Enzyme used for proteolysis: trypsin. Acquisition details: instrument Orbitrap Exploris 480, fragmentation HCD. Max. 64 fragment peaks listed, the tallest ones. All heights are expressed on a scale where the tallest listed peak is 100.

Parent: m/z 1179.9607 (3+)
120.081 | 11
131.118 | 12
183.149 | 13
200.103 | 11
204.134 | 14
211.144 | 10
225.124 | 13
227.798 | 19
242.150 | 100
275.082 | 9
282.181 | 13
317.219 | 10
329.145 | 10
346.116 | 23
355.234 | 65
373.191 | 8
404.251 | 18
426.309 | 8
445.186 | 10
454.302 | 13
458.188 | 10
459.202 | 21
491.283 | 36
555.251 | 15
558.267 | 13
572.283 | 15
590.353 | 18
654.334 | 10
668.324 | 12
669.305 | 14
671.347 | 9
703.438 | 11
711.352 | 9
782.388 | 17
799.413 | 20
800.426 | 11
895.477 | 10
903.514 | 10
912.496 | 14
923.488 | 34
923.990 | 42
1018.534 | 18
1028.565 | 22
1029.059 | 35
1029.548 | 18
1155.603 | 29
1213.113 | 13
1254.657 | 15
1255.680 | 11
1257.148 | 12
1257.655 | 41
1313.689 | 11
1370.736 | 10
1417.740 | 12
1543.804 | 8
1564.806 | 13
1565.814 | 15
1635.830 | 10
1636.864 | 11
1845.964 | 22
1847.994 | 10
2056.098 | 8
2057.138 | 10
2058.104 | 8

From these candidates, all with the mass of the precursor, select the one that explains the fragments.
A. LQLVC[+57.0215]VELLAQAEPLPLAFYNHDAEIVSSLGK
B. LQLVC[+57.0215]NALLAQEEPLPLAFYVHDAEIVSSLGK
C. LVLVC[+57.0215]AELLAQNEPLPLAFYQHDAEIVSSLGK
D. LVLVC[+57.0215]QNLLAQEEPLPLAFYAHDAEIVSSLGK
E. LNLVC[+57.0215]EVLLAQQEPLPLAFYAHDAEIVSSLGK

(B)

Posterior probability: 0.99
Assigned peaks: 242.15 b2+, 355.23 b3+, 923.99 y17++ iso1, 491.28 y5+, 1029.06 y19++ iso1, 923.49 y17++, 1155.60 y11+, 346.12 internal-C[+57.0215]NA, 1028.57 y19++, 1845.96 y17+, 459.20 internal-C[+57.0215]NAL, 799.41 b7+, 404.25 y4+, 590.35 y6+, 1018.53 y10+, 782.39 b7-NH3+, 1254.66 y12+, 1565.81 y14+ iso1, 912.50 b8+, 204.13 y2+, 225.12 b2-NH3+, 183.15 internal-PL-CO, 1564.81 y14+, 282.18 internal-PLA, 454.30 b4+, 1213.11 y22-NH3++, 1257.15 y23++, 1417.74 y13+, 1313.69 y24++, 703.44 y7+, 200.10 internal-AQ, 120.08 imm(F), 317.22 y3+, 903.51 y9+, 895.48 b8-NH3+, 445.19 internal-VC[+57.0215]NA, 1635.83 y15+, 458.19 internal-AQEE, 329.15 internal-AQE, 211.14 internal-PL, 275.08 internal-C[+57.0215]N, 711.35 b6-NH3+, 2056.10 y19+, 373.19 internal-LVC[+57.0215], 426.31 a4+